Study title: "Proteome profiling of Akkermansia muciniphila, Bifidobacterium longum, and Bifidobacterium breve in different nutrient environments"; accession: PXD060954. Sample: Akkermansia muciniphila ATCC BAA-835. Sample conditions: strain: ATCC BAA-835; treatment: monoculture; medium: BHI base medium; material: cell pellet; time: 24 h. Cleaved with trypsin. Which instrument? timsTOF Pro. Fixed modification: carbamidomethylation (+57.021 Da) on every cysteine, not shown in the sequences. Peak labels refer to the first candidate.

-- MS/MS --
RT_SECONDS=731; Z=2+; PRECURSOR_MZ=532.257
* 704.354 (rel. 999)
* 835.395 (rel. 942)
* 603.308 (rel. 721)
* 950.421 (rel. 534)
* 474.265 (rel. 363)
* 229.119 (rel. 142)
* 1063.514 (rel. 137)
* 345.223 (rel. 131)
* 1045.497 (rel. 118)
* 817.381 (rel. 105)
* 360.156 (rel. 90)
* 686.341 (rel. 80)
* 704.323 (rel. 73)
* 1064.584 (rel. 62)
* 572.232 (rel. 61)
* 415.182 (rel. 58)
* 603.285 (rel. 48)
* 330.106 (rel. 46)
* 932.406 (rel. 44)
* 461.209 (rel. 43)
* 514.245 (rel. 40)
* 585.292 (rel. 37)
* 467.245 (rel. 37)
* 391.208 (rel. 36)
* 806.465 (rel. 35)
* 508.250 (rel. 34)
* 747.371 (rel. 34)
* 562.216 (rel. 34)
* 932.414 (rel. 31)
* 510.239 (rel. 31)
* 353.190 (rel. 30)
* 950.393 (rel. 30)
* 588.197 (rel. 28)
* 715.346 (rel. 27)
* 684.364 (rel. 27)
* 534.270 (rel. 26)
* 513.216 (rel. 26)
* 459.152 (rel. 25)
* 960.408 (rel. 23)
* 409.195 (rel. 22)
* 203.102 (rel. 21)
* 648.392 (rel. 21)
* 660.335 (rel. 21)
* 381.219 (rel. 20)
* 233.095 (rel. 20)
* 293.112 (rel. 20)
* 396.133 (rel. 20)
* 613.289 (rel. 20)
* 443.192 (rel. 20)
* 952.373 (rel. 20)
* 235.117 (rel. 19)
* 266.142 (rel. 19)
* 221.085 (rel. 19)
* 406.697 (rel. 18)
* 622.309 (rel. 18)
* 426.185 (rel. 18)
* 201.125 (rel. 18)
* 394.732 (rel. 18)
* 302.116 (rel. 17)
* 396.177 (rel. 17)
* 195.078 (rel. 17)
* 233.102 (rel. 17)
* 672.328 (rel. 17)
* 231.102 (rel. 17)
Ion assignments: 345.223 y3; 474.265 y4; 603.308 y5; 704.354 y6; 835.395 y7; 950.421 y8; 229.119 b2; 360.156 b3; 461.209 b4; 585.292 y5-H2O; 686.341 y6-H2O; 817.381 y7-H2O; 409.195 y7-H2O 2+; 932.414 y8-H2O; 443.192 b4-H2O; 572.232 b5-H2O; 201.125 a2; 233.095 internal-MT
Top hit: LDMTEEAVR - near certain, 99%
Elemental formula: C43H74N12O17S
Monoisotopic mass: 1062.5016 Da
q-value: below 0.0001
Observed mass: 1062.499 Da
Order taken from the database: A7-R9